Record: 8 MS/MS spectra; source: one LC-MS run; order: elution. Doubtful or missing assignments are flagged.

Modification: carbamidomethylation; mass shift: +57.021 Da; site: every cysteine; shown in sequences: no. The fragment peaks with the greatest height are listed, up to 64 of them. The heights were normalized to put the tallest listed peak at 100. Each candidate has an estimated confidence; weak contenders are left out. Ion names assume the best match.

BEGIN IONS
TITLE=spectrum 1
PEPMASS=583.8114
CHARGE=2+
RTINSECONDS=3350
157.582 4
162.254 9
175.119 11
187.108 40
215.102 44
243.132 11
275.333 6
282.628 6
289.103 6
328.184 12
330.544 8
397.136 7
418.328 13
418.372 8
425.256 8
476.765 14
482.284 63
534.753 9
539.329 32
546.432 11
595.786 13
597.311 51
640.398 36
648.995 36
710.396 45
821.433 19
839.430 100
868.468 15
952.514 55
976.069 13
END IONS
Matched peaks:
mz,ion
175.119,y1+
187.108,a2+
215.102,b2+
243.132,internal LE
328.184,b3+
476.765,y8++
482.284,y4+
597.311,y5+
710.396,y6+
821.433,y7-H2O+
839.430,y7+
952.514,y8+
Leading candidate: VDLELDHLGR
How sure: about even, 40%
Close rivals: VDELLDHLGR (less likely, 35%); something else (less likely, 25%)

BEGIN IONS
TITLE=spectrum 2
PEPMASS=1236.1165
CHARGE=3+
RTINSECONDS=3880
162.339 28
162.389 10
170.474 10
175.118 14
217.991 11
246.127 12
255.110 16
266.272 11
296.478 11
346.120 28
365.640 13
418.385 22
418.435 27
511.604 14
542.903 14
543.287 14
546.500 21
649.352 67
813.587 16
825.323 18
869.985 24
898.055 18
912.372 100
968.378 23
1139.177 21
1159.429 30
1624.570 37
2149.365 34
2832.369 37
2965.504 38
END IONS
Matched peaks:
mz,ion
175.118,y1+
346.120,b3+
912.372,y7+
1159.429,y9+
1624.570,y27++
Leading candidate: GQCINGECICDDGYEGDDCSELSCPNNCHDR
How sure: about even, 60%
Close rivals: something else (about even, 40%)

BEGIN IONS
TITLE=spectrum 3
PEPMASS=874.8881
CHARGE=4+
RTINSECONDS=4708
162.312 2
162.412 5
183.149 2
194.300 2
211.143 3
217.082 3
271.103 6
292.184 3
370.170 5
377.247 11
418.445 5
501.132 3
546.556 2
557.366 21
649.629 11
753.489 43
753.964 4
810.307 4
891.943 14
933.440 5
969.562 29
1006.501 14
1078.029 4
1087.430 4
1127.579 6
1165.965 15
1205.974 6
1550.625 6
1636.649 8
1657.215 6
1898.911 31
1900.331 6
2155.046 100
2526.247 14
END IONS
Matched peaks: no ion series assigned
Leading candidate: no confident match

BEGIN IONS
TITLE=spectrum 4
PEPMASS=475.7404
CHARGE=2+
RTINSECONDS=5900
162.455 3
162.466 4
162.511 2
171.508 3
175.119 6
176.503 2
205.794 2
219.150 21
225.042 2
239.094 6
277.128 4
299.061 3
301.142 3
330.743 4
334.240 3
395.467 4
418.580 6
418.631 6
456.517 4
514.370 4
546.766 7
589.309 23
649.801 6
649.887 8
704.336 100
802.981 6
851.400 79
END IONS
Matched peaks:
mz,ion
175.119,y1+
219.150,a2+
589.309,y4+
704.336,y5+
851.400,y6+
Leading candidate: VFDDLWR
How sure: more likely than not, 80%
Close rivals: something else (less likely, 20%)

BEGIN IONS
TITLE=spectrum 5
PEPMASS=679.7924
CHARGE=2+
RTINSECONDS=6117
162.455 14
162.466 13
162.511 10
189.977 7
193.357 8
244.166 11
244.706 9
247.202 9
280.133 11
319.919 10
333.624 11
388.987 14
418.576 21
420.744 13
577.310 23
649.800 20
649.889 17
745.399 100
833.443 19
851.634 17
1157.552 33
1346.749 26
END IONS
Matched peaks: no ion series assigned
Leading candidate: none found

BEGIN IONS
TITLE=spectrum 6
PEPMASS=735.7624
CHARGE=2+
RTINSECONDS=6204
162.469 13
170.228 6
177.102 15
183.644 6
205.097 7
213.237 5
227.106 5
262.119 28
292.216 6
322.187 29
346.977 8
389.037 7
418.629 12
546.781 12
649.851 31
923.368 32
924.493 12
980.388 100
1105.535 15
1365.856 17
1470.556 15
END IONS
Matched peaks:
mz,ion
177.102,a2+
205.097,b2+
262.119,b3+
322.187,y2+
923.368,y8-H3PO4+
980.388,y9-H3PO4+
Leading candidate: GFGMGGS[Phospho]MDNDFR
How sure: highly likely, 90%
Formula: C57H84N17O23PS2 | Precursor mass error: -0.2 ppm | Backbone bonds with an ion: 3 of 12 | Residues the ladder does not order: G1-F2, M4-D11, F12-R13

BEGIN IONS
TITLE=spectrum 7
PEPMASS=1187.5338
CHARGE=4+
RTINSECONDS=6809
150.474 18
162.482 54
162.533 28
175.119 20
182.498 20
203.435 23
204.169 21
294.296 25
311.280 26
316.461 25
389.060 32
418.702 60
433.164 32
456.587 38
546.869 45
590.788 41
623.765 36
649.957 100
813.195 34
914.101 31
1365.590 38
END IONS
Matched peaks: no ion series assigned
Leading candidate: not identified

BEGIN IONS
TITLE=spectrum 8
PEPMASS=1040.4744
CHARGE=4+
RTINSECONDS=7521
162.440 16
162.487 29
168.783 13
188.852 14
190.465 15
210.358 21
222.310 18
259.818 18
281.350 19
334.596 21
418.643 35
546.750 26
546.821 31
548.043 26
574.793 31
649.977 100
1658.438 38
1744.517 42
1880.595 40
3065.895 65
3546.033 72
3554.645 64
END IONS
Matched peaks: no ion series assigned
Leading candidate: not identified

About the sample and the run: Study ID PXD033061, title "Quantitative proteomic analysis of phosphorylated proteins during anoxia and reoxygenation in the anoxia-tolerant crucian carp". This sample is of Carassius carassius origin. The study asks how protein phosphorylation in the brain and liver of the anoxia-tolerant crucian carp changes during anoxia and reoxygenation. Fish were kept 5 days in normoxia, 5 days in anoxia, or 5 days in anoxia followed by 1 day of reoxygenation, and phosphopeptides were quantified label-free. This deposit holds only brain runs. Recorded for this sample: material: brain; extract: phosphopeptides (TiO2 enrichment). The digesting enzyme was trypsin. Instrument of acquisition: Q Exactive.